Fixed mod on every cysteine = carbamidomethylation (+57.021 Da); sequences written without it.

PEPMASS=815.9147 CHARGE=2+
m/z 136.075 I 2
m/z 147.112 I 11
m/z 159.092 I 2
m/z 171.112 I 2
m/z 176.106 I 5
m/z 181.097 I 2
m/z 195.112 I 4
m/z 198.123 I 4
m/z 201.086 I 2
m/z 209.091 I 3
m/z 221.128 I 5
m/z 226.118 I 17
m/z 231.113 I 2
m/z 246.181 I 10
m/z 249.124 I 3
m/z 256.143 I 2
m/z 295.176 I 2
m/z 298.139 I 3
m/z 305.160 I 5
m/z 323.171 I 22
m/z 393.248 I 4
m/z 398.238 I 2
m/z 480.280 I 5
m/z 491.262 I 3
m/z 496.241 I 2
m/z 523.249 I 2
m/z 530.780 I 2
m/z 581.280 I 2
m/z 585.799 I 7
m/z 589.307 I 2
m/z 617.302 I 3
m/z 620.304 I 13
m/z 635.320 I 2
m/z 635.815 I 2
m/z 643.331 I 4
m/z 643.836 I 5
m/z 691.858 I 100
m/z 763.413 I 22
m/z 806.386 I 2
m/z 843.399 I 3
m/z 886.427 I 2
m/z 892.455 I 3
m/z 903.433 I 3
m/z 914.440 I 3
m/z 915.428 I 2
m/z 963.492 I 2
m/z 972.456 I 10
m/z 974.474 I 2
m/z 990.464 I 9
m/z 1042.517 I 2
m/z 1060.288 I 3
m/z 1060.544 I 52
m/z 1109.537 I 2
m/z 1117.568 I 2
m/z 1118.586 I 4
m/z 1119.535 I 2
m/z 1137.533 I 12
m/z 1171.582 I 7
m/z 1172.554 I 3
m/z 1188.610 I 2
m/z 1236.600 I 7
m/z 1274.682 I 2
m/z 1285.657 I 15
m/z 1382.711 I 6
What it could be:
1) FTPPQPAEPWSFVK, 99%
Chemical formula: C80H111N17O20 | Precursor error: -2.6 ppm | Intensity explained: 75% | From protein: Liver carboxylesterase 1 (CES1, P23141) | Location: 65-78 | Protein's organism: Homo sapiens
Peaks accounted for:
  147.112 y1
  159.092 Imm-W
  195.112 int. PP
  198.123 int. PQ-28
  201.086 int. AE
  221.128 a2
  226.118 int. PQ
  231.113 b2-18
  246.181 y2
  249.124 b2
  298.139 int. PAE
  323.171 int. PPQ
  393.248 y3
  480.280 y4
  491.262 int. PPQPA
  523.249 int. PQPAE
  530.780 y9^2
  585.799 y10-18^2
  620.304 int. PPQPAE
  643.331 y11^2
  643.836 y11^2 13C
  691.858 y12^2
  763.413 y6
  892.455 y7
  963.492 y8
  1060.544 y9
  1171.582 y10-17
  1188.610 y10
  1285.657 y11
  1382.711 y12

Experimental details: Source species: Homo sapiens. enzyme=trypsin. Instrument = Orbitrap Fusion Lumos.